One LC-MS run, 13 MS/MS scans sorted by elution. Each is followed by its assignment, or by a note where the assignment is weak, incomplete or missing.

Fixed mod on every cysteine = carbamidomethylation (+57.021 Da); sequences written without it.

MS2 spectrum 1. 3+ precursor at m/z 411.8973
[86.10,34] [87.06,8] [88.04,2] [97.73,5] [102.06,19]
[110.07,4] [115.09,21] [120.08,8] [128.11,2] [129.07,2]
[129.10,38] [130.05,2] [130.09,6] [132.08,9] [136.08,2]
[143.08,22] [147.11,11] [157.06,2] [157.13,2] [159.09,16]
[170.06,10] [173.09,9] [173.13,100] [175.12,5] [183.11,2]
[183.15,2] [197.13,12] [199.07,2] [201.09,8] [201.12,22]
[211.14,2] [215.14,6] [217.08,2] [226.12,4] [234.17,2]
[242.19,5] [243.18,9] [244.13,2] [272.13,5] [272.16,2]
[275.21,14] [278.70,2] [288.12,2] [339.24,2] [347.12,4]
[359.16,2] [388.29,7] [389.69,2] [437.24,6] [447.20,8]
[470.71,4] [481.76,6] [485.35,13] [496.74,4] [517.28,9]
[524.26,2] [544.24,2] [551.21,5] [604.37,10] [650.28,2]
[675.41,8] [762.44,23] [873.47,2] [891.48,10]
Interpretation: SLAAESASELKK (99%)
Molecular formula: C52H92N14O20; Measured neutral mass: 1232.670 Da; Residues whose order the peaks leave open: S1-L2, S8-E9
Fragment annotation:
y(1)	147.11
y(2)	275.21
y(3)	388.29
y(5)	604.37
y(6)	675.41
y(7)	762.44
y(8)	891.48
y(9)^2	481.76
y(10)^2	517.28
b(2)	201.12
b(3)	272.16
y(1)-H2O	129.10
y(1)-NH3	130.09
y(8)-H2O	873.47
y(8)-H2O^2	437.24
b(2)-H2O	183.11
a(2)	173.13
internal-AA-CO	115.09
internal-AA	143.08
internal-AE-CO	173.09
internal-ES-H2O	199.07
internal-AE	201.09
internal-ES	217.08
internal-LK	242.19
internal-AAE	272.13
internal-AES	288.12
internal-AAES	359.16
L/I immonium	86.10
E immonium	102.06

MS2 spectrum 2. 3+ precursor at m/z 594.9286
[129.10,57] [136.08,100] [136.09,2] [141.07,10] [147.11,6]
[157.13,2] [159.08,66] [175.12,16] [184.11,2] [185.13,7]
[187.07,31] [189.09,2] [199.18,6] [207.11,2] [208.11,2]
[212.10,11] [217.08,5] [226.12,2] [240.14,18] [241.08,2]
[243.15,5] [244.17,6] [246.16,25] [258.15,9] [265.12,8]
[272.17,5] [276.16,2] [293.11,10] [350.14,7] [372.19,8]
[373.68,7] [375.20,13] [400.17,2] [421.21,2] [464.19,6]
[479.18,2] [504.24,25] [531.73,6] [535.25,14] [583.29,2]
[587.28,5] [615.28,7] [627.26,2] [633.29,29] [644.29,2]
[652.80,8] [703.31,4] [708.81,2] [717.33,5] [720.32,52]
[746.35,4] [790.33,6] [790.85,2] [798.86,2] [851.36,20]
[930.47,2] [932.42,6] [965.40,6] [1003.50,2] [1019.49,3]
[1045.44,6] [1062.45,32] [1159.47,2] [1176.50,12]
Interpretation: DAYEKNPNMSEEEAR (99%)
Molecular formula: C72H111N21O30S; Measured neutral mass: 1781.764 Da; Residues whose order the peaks leave open: D1-A2
Fragment annotation:
y(1)	175.12
y(2)	246.16
y(3)	375.20
y(4)	504.24
y(5)	633.29
y(6)	720.32
y(7)	851.36
y(8)	965.40
y(9)	1062.45
y(9)^2	531.73
y(10)	1176.50
y(11)^2	652.80
y(12)^2	717.33
y(13)^2	798.86
b(2)	187.07
b(3)	350.14
b(4)	479.18
b(8)	932.42
y(5)-H2O	615.28
y(10)-NH3	1159.47
y(11)-NH3^2	644.29
y(12)-NH3^2	708.81
y(13)-NH3^2	790.33
b(6)-H2O	703.31
b(9)-H2O	1045.44
a(2)	159.08
internal-NP-CO	184.11
internal-SE-CO	189.09
internal-NP	212.10
internal-SE	217.08
internal-EK-H2O	240.14
internal-KN	243.15
internal-EK	258.15
internal-YE-CO	265.12
internal-YE	293.11
internal-EKN	372.19
internal-YEK	421.21
internal-YEKN	535.25
Y immonium	136.08

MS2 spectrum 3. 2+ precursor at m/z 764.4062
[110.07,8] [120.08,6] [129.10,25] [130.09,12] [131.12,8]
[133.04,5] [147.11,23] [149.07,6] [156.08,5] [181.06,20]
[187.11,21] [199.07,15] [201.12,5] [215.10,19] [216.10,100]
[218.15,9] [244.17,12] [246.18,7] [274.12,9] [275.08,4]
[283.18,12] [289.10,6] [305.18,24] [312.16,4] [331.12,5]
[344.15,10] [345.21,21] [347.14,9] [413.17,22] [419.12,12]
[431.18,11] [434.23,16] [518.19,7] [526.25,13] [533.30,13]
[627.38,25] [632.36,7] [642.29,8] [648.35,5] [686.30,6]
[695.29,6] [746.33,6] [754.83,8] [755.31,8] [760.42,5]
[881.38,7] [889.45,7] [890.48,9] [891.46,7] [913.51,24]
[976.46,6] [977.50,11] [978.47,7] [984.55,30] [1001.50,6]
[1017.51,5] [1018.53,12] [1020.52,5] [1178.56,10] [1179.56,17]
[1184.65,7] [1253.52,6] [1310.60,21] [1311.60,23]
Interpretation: DVESIAGTQPGKPTK (99%)
Molecular formula: C65H110N18O24; Measured neutral mass: 1526.798 Da; Residues whose order the peaks leave open: D1-V2, G7-Q9, P10-K12, P13-T14
Fragment annotation:
y(1)	147.11
y(3)	345.21
y(6)	627.38
y(9)	913.51
y(10)	984.55
b(2)	215.10
b(3)	344.15
b(4)	431.18
y(1)-H2O	129.10
y(1)-NH3	130.09
y(13)-H2O^2	648.35
b(4)-H2O	413.17
b(5)-H2O	526.25
a(2)	187.11
internal-PGK	283.18

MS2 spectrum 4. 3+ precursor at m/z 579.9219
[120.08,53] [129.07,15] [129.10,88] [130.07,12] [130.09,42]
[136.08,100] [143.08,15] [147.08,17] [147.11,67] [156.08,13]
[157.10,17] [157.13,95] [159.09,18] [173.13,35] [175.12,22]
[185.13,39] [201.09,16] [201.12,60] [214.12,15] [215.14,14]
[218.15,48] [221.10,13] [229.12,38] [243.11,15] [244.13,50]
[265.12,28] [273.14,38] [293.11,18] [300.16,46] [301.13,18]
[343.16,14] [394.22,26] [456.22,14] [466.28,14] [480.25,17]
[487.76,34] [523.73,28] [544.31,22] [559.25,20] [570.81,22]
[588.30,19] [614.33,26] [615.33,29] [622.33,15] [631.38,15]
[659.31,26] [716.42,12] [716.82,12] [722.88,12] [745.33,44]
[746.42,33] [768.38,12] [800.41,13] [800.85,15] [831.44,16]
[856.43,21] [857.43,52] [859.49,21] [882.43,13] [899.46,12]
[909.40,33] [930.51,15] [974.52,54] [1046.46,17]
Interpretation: M(+15.99)TGDSLAHGDQDEFAK (99%)
Molecular formula: C71H108N20O29S; Measured neutral mass: 1736.744 Da; Residues whose order the peaks leave open: M1-T2, S5-L6, G9-F14
Fragment annotation:
y(1)	147.11
y(2)	218.15
y(8)	909.40
y(9)	1046.46
y(9)^2	523.73
y(10)^2	559.25
y(12)^2	659.31
y(13)^2	716.82
y(14)^2	745.33
y(1)-H2O	129.10
y(1)-NH3	130.09
y(2)-NH3	201.12
a(2)	221.10
F immonium	120.08

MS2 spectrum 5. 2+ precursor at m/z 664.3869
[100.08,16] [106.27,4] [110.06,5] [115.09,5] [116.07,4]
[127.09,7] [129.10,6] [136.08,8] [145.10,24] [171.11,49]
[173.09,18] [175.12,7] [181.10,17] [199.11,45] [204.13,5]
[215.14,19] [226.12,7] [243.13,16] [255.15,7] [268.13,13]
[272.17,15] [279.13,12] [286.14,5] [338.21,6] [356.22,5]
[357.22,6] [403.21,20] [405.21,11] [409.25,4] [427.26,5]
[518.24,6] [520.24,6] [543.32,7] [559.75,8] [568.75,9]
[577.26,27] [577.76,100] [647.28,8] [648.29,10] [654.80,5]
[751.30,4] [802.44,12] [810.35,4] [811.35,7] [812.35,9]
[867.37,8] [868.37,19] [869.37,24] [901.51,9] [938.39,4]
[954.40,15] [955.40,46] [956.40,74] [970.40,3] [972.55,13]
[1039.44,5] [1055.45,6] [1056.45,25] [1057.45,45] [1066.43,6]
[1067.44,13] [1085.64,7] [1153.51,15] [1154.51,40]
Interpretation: EIIAVNQDKLGK (90%)
Molecular formula: C58H102N16O19; Measured neutral mass: 1326.759 Da; Residues whose order the peaks leave open: E1-I2, N6-L10, G11-K12
Fragment annotation:
y(2)	204.13
y(7)	802.44
y(8)	901.51
y(9)	972.55
y(10)	1085.64
y(10)^2	543.32
b(2)	243.13
b(3)	356.22
b(4)	427.26
y(1)-H2O	129.10
b(3)-H2O	338.21
b(4)-H2O	409.25
a(2)	215.14

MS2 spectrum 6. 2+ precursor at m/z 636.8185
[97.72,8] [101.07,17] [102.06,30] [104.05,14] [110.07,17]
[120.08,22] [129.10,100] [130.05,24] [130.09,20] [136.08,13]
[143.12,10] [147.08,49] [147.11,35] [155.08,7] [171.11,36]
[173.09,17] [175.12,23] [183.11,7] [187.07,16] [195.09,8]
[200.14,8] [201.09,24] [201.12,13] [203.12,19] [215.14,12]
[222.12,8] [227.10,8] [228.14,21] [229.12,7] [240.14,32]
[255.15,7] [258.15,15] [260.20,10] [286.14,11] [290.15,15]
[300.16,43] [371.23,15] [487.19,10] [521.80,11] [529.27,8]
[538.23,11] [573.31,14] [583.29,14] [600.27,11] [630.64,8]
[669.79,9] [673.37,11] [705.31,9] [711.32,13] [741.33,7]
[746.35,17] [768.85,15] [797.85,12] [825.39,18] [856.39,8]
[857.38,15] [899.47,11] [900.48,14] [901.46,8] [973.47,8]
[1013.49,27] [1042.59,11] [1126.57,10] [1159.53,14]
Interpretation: not identified
Measured neutral mass: 1271.622 Da

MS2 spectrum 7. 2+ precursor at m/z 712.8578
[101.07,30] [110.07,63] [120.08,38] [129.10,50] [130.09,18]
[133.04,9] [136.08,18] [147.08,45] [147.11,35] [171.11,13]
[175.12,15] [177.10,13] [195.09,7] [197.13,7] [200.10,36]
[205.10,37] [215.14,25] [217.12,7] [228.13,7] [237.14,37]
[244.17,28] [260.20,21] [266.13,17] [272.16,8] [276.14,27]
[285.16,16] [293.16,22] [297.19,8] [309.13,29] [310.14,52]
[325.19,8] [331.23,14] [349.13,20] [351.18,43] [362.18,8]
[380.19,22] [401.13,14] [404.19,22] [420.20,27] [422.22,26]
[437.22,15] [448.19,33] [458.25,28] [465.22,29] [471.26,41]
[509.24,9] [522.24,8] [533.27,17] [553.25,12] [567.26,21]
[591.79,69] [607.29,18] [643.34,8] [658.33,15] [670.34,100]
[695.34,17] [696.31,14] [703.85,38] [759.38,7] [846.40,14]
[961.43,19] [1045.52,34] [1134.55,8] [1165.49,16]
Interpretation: ELHGNGELEDALK (99%)
Molecular formula: C60H97N17O23; Measured neutral mass: 1423.701 Da; Residues whose order the peaks leave open: E1-L2, N5-D10
Fragment annotation:
y(1)	147.11
y(2)	260.20
y(3)	331.23
y(10)	1045.52
y(11)^2	591.79
b(3)	380.19
b(4)	437.22
y(1)-H2O	129.10
y(1)-NH3	130.09
b(3)-H2O	362.18
b(9)-H2O	961.43
a(2)	215.14
prec-H2O^2	703.85
internal-HGN	309.13
internal-LHGN	422.22
H immonium	110.07

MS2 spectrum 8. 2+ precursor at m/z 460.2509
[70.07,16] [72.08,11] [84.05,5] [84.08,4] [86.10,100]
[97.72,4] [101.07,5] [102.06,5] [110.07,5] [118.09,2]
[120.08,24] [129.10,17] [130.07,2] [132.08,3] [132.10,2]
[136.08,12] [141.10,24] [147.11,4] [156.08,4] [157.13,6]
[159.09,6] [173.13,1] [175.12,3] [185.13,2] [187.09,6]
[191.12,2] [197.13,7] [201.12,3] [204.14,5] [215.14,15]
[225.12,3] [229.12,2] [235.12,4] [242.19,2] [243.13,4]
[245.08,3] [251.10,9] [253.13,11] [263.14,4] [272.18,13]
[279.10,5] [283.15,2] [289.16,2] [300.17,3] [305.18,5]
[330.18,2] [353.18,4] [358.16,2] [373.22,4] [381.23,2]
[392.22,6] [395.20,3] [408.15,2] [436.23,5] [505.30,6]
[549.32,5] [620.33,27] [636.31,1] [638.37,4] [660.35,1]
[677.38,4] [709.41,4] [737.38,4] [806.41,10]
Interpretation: LWDTLSGK (75%); else another sequence or form (25%)
Measured neutral mass: 918.487 Da
Fragment annotation:
y(1)	147.11
y(2)	204.14
y(5)	505.30
y(6)	620.33
y(7)	806.41
b(2)	300.17
y(1)-H2O	129.10
y(7)-NH3^2	395.20
a(2)	272.18
K-NH3 immonium	84.08
L/I immonium	86.10
W immonium	159.09

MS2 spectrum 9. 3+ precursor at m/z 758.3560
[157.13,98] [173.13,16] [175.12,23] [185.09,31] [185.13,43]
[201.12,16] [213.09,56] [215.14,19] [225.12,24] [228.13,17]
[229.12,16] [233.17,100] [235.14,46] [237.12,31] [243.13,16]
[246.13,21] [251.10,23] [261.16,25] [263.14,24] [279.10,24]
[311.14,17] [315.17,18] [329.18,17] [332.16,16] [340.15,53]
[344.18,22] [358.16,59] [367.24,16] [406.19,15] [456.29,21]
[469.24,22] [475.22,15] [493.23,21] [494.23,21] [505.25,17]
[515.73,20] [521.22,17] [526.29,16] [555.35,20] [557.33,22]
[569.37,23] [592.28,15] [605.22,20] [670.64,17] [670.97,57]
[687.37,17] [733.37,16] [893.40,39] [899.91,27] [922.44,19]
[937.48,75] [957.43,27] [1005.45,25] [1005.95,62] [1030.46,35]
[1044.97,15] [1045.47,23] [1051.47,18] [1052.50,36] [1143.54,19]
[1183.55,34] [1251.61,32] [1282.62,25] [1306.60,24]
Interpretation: ALDDFDSQVVMDPASYSEKR (90%)
Molecular formula: C97H149N25O36S; Measured neutral mass: 2272.046 Da; Residues whose order the peaks leave open: A1-L2, D3-V9, P13-K19
Fragment annotation:
y(1)	175.12
y(8)	937.48
y(8)^2	469.24
y(9)	1052.50
y(10)	1183.55
y(10)^2	592.28
y(11)	1282.62
y(18)^2	1044.97
b(2)	185.13
a(2)	157.13
internal-SQV	315.17

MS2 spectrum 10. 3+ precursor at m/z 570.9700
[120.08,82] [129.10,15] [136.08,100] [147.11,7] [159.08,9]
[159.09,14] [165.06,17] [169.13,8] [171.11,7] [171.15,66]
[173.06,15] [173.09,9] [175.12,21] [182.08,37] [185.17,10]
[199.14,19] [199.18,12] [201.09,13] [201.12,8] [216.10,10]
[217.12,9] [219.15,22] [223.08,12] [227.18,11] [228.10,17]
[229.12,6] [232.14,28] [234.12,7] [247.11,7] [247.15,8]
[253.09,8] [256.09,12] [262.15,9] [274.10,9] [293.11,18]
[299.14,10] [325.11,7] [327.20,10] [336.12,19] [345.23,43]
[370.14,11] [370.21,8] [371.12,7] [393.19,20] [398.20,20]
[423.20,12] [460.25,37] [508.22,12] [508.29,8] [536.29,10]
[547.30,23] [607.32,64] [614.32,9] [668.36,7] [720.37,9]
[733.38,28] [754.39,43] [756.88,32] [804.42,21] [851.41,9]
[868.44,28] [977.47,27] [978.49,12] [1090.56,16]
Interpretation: VVGIDHIQELVDMSR (99%)
Molecular formula: C73H123N21O24S; Measured neutral mass: 1709.888 Da; Residues whose order the peaks leave open: G3-D5, Q8-E9, L10-V11
Fragment annotation:
y(1)	175.12
y(2)	262.15
y(3)	393.19
y(4)	508.22
y(6)	720.37
y(8)	977.47
y(9)	1090.56
y(10)^2	614.32
y(13)^2	756.88
b(2)	199.14
a(2)	171.15

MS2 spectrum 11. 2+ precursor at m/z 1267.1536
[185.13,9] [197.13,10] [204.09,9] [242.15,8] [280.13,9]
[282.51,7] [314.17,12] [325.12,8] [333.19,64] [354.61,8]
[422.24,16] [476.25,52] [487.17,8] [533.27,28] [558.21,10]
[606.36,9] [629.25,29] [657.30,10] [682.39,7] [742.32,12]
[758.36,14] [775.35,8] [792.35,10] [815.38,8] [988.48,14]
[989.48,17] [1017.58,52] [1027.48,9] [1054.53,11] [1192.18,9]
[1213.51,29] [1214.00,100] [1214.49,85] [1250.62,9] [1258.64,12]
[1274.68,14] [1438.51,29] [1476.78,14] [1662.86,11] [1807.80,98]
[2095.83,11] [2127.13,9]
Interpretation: LAELSEDLGEAMSGIPAKDAIQFK (90%)
Molecular formula: C111H181N27O38S; Measured neutral mass: 2532.293 Da; Residues whose order the peaks leave open: L1-A2, L4-D7, G9-E10, A11-I15, P16-D19, A20-I21, Q22-K24
Fragment annotation:
y(3)	422.24
y(5)	606.36
y(9)	1017.58
y(14)	1476.78
y(16)	1662.86
b(2)	185.13
b(3)	314.17
b(7)	758.36
prec-NH3^2	1258.64

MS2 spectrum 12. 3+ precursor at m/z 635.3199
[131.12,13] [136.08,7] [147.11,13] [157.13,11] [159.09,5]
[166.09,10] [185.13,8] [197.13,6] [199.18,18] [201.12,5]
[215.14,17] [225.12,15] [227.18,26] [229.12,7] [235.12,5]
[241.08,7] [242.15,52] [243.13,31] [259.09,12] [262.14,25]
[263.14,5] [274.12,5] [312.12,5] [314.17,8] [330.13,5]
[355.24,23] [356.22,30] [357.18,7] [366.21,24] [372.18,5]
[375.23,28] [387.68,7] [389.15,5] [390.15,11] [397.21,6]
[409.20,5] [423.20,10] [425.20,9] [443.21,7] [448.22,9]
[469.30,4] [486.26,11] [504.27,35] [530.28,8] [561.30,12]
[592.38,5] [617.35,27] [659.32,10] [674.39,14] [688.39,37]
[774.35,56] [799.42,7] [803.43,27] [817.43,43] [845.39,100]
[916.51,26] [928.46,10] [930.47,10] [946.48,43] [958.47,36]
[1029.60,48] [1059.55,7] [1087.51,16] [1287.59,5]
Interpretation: MRELEDALEEAIELDK (99%)
Molecular formula: C80H134N20O31S; Measured neutral mass: 1902.938 Da; Residues whose order the peaks leave open: M1-L4
Fragment annotation:
y(1)	147.11
y(2)	262.14
y(3)	375.23
y(4)	504.27
y(5)	617.35
y(6)	688.39
y(7)	817.43
y(8)	946.48
y(9)	1059.55
b(4)	530.28
b(5)	659.32
b(6)	774.35
b(6)^2	387.68
b(7)	845.39
b(7)^2	423.20
b(8)	958.47
b(9)	1087.51
b(11)	1287.59
y(4)-H2O	486.26
y(7)-H2O	799.42
y(8)-H2O	928.46
a(8)	930.47
internal-AL-CO	157.13
internal-AL	185.13
internal-LD-CO	201.12
internal-EL-CO	215.14
internal-EL-H2O	225.12
internal-LD	229.12
internal-EE-H2O	241.08
internal-EL	243.13
internal-EE	259.09
internal-EEA-H2O	312.12
internal-ALE	314.17
internal-EEA	330.13
internal-IEL	356.22
internal-ELE	372.18
internal-ALEE	443.21

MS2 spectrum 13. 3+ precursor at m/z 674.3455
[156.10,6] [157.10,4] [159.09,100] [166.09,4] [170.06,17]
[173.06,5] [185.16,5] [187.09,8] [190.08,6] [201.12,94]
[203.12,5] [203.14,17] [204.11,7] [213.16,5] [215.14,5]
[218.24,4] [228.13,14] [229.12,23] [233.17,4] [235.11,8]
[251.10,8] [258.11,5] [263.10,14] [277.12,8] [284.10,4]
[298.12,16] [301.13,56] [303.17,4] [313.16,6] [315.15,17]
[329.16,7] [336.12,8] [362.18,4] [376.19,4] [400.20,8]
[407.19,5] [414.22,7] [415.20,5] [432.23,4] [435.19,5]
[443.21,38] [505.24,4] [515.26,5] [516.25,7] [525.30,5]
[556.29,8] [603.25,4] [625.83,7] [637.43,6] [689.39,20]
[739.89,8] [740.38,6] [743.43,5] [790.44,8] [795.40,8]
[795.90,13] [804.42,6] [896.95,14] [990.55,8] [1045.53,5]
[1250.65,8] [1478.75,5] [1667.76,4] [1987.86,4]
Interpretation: DIWQEVMESLTGESLRK (90%)
Molecular formula: C87H141N23O30S; Measured neutral mass: 2020.015 Da; Residues whose order the peaks leave open: D1-I2, E5-V6, M7-E8, S9-L10, G12-K17
Fragment annotation:
y(6)	689.39
y(7)	790.44
y(9)	990.55
y(11)	1250.65
y(11)^2	625.83
y(13)	1478.75
y(13)^2	739.89
y(15)^2	896.95
b(2)	229.12
b(3)	415.20
y(14)-NH3^2	795.40
a(2)	201.12
internal-LT	215.14
internal-QE	258.11
internal-WQ	315.15
W immonium	159.09
y(14)-NH3^2 M+1	795.90

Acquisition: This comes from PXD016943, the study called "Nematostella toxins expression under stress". Source organism: Nematostella vectensis. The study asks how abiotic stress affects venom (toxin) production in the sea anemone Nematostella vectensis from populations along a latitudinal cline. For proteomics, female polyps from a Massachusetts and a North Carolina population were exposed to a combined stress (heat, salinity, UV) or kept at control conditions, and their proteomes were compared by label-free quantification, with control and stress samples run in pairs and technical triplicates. Recorded for this sample: material: whole polyps (3 females pooled); strain: North Carolina population; treatment: control (20 °C, normal conditions). The peptides result from digestion with trypsin. Fragment spectra were generated by HCD and measured on Q Exactive.